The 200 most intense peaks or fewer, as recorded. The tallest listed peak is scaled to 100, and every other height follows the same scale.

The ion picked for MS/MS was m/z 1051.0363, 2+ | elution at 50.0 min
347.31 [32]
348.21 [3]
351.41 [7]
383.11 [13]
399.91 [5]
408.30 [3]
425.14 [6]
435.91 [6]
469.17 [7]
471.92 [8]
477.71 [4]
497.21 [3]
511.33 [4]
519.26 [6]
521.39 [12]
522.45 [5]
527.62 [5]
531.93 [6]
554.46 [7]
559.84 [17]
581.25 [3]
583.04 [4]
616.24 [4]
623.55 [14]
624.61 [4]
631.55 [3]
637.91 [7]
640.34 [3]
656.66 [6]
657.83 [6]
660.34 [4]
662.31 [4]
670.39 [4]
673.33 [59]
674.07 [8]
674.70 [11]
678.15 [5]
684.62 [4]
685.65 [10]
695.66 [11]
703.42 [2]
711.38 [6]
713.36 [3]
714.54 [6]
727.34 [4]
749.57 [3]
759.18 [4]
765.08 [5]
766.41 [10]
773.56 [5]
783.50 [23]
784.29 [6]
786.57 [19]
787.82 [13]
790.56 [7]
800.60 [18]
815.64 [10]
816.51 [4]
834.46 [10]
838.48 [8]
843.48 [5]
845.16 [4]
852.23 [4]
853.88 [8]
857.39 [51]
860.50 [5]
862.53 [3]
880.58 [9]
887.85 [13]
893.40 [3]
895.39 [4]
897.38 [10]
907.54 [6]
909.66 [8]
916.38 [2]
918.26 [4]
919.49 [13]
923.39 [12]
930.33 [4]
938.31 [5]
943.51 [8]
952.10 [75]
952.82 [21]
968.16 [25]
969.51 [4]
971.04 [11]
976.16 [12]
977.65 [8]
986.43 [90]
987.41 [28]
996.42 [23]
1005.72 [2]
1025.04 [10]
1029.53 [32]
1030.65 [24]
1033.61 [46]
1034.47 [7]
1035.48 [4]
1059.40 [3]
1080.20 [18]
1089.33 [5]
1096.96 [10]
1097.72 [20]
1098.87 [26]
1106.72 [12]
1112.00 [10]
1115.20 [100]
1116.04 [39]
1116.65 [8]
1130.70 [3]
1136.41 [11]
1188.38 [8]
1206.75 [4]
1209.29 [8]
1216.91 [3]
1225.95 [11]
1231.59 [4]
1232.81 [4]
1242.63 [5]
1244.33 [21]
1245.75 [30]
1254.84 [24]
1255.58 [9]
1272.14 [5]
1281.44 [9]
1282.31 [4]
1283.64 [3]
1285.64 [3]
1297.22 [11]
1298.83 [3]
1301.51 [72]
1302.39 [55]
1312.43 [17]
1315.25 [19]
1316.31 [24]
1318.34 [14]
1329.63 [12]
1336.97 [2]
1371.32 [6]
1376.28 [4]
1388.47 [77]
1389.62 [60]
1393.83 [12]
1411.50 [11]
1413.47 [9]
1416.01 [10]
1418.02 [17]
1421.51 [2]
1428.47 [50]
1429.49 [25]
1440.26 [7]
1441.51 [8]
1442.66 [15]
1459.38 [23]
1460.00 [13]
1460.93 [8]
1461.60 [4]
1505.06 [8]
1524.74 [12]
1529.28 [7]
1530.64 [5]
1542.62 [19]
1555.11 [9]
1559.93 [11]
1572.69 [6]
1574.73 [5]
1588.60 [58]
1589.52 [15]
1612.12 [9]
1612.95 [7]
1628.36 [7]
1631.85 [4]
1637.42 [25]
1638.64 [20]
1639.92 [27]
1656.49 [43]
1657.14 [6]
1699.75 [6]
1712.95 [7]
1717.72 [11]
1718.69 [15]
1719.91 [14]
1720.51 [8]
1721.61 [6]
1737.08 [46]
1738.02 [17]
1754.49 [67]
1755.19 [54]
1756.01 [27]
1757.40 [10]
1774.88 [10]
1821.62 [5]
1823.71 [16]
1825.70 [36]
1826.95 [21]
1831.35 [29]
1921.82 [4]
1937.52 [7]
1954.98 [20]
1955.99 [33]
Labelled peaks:
y3: 347.31
y6: 673.33
y8: 857.39
y9: 986.43
y11: 1301.51
y12: 1388.47
y14: 1588.60
y15: 1717.72
b7: 713.36
b11: 1244.33
b12: 1315.25
b13: 1428.47
b14: 1542.62
b16: 1754.49
b17: 1825.70
b18: 1954.98
y13-H2O: 1441.51
y13-NH3: 1442.66
y15-H2O: 1699.75
b13-NH3: 1411.50
b10 or y10: 1115.20
y9 iso1: 987.41
y11 iso1: 1302.39
y12 iso1: 1389.62
b13 iso1: 1429.49
y14 iso1: 1589.52
y15 iso1: 1718.69
Candidate peptides: {"NGVLEEASWEEALNLVAEK": "90%"}
Mods: none | Monoisotopic mass: 2100.0375 Da | Mass error: +9.8 ppm | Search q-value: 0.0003 | Protein match: Formate dehydrogenase subunit alpha (fdhF, A0A1F2PKE7) | Position in protein: 283-301 | Measured neutral mass: 2100.058 Da | Order not shown by the fragments: N1-L4, E6-A7, W9-E10, L15-V16

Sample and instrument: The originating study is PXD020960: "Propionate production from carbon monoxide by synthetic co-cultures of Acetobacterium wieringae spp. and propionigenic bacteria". The study's record names Acetobacterium wieringae and Anaerotignum neopropionicum DSM 3847. Experimental condition: strain: Acetobacterium wieringae strain JM + Anaerotignum neopropionicum DSM 3847; material: cell pellet; treatment: carbon monoxide with 20 mM acetate; medium: basal medium with 1 mM formate, 0.1 g/L yeast extract, 20 mM acetate, CO/N2/CO2 (50:30:20) headspace; time: day 4; extract: SDS lysate, in-gel trypsin digest; fraction: gel slice 1. The peptides result from digestion with trypsin. Instrument: LTQ Orbitrap; fragmentation: CID. Low-resolution MS/MS; allow 0.5 m/z on fragment masses.